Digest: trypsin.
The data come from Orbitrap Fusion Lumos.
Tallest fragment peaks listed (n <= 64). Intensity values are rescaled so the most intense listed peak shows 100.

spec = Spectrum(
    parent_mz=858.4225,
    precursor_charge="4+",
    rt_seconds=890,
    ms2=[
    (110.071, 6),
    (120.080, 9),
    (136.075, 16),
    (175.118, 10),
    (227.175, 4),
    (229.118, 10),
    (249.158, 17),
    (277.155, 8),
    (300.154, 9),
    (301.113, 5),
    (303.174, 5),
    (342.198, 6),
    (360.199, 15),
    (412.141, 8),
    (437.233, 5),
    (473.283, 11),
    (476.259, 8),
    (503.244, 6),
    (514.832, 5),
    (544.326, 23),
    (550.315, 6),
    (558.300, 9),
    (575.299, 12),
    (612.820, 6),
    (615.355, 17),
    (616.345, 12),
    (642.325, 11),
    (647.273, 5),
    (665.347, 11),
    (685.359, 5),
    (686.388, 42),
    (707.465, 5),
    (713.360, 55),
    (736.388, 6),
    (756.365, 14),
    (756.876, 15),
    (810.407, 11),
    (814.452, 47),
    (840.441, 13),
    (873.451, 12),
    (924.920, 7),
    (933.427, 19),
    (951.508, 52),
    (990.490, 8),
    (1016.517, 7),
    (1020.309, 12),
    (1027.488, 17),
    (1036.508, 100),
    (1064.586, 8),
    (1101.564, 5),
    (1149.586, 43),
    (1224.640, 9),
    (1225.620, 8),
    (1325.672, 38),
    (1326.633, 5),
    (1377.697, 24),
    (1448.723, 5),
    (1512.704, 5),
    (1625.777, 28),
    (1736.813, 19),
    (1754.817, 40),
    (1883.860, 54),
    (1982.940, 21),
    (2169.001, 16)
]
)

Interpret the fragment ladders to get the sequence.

Given a precursor m/z of 858.4225 and a charge of 4+, the neutral mass equals 3429.661 Da.

y-ion series, C-terminus onward, starting at 19.018 (water plus a proton):
y1 175.118: +156.100 = R
y2 303.174: +128.056 = Q
y3 360.199: +57.025 = G
y4 473.283: +113.084 = L/I
y5 544.326: +71.043 = A
y6 615.355: +71.029 = A
y7 686.388: +71.033 = A
y8 814.452: +128.064 = Q
y9 951.508: +137.056 = H
y10 1064.586: +113.078 = L/I
y12 1325.672: +261.086 = possibly C(+57.02) + T, or M(+15.99) + N
y? 1625.777: +300.105 = possibly H + Y, or N + W
y? 1754.817: +129.040 = E
y? 1883.860: +129.043 = E
y? 1982.940: +99.080 = V
y? 2169.001: +186.061 = possibly W, or A + D, or E + G
What remains between the final y ion and the whole peptide (MH+)? 1261.67 = a stretch of undetermined residues

b ladder (N-terminus first), start = proton (1.007):
b2 277.155: +276.148 = possibly L/I + Y
b? 642.325: +365.170 = a stretch of undetermined residues
b? 713.360: +71.035 = A
b? 810.407: +97.047 = P
b? 1036.508: +226.101 = possibly E + P
b? 1149.586: +113.078 = L/I
b? 1377.697: +228.111 = possibly D + L/I, or E + V, or M + P
b? 1448.723: +71.026 = A

b 1149.586 plus y 2169.001 differs from the neutral mass plus two protons by 113.09 = L/I
b 1377.697 plus y 2169.001 differs from the neutral mass plus two protons by 115.02 = D

That gives {276.148}{365.170}AP{226.101}LLDAVEE{300.105}{261.086}LHQAAALGQR; these steps do not settle the rest. Read L as L or I.

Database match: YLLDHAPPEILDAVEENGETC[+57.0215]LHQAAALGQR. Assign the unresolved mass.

276.148 Da is YL, whose residues add up to 276.147.
365.170 Da is LDH, whose residues add up to 365.170.
226.101 Da is PE, whose residues add up to 226.095.
300.105 Da is NGE, whose residues add up to 300.107.
261.086 Da is TC[+57.0215], whose residues add up to 261.078.
Peptide mass: 3429.662 Da (calculated).

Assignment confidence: very strong
Peak annotations: immonium H at 110.07 | immonium Y at 136.08 | y1 at 175.12 | internal LL at 227.18 | internal LD at 229.12 | a2 at 249.16 | b2 at 277.16 | internal LDA at 300.15 | internal ENG at 301.11 | y2 at 303.17 | y3 at 360.20 | y4 at 473.28 | y9²⁺ at 476.26 | y5 at 544.33 | b10²⁺ at 575.30 | y11²⁺ at 612.82 | y6 at 615.36 | b5 at 642.33 | internal PPEILD at 665.35 | y7 at 686.39 | b6 at 713.36 | y14²⁺ at 756.37 | b7 at 810.41 | y8 at 814.45 | y17-H2O²⁺ at 933.43 | y9 at 951.51 | y19²⁺ at 1027.49 | b9 at 1036.51 | y10 at 1064.59 | b10 at 1149.59 | y11 at 1224.64 | y12 at 1325.67 | b12 at 1377.70 | b13 at 1448.72 | y28-NH3²⁺ at 1512.70 | y15 at 1625.78 | y16-H2O at 1736.81 | y16 at 1754.82 | y17 at 1883.86 | y18 at 1982.94 | y20 at 2169.00